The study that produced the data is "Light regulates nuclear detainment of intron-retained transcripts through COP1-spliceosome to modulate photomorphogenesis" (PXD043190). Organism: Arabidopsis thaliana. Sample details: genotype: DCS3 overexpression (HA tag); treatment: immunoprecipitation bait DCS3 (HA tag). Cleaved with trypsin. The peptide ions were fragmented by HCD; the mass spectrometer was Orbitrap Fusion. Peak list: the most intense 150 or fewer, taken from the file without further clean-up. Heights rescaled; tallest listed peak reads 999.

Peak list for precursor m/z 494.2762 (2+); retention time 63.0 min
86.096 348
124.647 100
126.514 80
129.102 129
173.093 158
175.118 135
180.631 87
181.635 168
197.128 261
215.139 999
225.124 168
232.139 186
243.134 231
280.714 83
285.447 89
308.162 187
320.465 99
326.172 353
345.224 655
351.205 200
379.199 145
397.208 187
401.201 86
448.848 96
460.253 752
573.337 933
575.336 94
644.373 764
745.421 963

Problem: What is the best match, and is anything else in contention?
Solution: ELTALDLGR
Chance of being right: 99%

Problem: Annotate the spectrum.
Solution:
86.096  immonium L/I
173.093  internal-TA
175.118  y1+
215.139  a2+
225.124  b2-H2O+
232.139  y2+
243.134  b2+
326.172  b3-H2O+
345.224  y3+
397.208  b4-H2O+
401.201  internal-TALD
460.253  y4+
573.337  y5+
644.373  y6+
745.421  y7+